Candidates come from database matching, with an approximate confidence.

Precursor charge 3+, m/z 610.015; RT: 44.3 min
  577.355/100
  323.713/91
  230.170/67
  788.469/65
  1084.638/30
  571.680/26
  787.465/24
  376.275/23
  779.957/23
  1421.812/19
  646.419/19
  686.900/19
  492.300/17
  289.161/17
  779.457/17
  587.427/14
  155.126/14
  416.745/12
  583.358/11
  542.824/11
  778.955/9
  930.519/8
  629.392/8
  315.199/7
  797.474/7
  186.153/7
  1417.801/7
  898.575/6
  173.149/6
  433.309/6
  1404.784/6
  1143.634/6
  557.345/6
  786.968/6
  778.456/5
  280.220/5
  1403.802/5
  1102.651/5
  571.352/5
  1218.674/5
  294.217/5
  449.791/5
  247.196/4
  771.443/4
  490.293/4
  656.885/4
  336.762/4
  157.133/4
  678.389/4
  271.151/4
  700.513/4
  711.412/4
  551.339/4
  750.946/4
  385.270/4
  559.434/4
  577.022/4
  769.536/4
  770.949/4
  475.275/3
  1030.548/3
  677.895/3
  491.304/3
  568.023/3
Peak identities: y(1) +K[TMT6plex] (376.275); y(3) +NR (646.419); y(3)²⁺ (323.713); y(5)²⁺ +AD (416.745); b(1) +[TMT6plex]-K[TMT6plex] (587.427); b(1)²⁺ (294.217); b(2) +L (700.513); y(3)-NH3 (629.392); y(3)-NH3²⁺ (315.199); y(7)-H3PO4 (1030.548); y(8)-H3PO4 (1143.634); b(3)-H3PO4 (769.536); b(3)-H3PO4²⁺ (385.270); b(4)-H3PO4 (898.575); b(4)-H3PO4²⁺ (449.791); b(6)-H3PO4 (1084.638); b(6)-H3PO4²⁺ (542.824); b(8)-H3PO4²⁺ (677.895); a(1) (559.434); p-H3PO4³⁺ (577.355); internal NR (271.151); cleaved tag (230.170)
Sequence: [TMT6plex]-K[TMT6plex]LS[Phospho]EADNRK[TMT6plex]
Estimated confidence: very high
Modifications: a TMT 6/10/11-plex tag on the N-terminus, a TMT 6/10/11-plex tag on K1, phosphorylation on S3 and a TMT 6/10/11-plex tag on K9; Matched intensity: 51%; Cleavages seen: 5 of 8; From protein: Translocon-associated protein subunit gamma (SSR3, Q9UNL2); Position in protein: 103-111; Species: Homo sapiens; Observed mass: 1827.023 Da; Order not fixed by the main ion series: S3-E4, A5-D6, N7-R8

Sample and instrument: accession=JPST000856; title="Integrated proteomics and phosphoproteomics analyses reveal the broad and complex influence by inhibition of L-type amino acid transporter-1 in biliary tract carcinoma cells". The analysed material came from Homo sapiens. Experimental condition: strain: HuCCT1; material: biliary tract cancer cells; extract: IMAC phosphopeptide enrichment. Proteins were cut into peptides with trypsin. The data come from Q Exactive.